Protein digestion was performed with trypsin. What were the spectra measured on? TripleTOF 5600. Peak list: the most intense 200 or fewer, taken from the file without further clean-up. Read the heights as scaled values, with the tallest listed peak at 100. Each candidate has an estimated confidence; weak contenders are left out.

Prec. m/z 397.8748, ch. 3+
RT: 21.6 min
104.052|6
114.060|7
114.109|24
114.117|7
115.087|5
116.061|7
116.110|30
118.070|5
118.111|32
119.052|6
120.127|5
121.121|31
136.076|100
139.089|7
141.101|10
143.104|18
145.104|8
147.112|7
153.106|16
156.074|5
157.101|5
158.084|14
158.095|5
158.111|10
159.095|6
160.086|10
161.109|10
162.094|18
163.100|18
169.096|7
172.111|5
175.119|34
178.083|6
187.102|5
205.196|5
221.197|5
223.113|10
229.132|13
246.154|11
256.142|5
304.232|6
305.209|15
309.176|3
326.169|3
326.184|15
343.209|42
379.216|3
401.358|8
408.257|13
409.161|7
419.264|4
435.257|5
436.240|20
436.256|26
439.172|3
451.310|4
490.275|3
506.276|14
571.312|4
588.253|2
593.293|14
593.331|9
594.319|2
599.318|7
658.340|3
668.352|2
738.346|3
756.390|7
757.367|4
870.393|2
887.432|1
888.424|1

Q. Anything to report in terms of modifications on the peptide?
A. Yes. What should be reported: an iTRAQ 8-plex tag on the N-terminus.

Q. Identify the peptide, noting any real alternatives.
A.
1. (itraq8)-MYSYPAR (prob. 99%)

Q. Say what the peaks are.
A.
104.052 → imm M
114.109 → reporter
114.117 → reporter
116.110 → reporter
118.111 → reporter
121.121 → reporter
136.076 → imm Y
158.095 → y1-NH3
169.096 → internal PA
172.111 → y3 2+
175.119 → y1
229.132 → y2-NH3
246.154 → y2
326.184 → y3-NH3
343.209 → y3
408.257 → a1
436.256 → b1
506.276 → y4
571.312 → a2
593.293 → y5
599.318 → b2
668.352 → b3-H2O
738.346 → y6-H2O

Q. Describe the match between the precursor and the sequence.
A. Since the calculated m/z is 397.8760, the error works out to -2.9 ppm.

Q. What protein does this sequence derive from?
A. RRM domain-containing protein (HNRNPC, A0ABI7XH28), residues 136 to 142.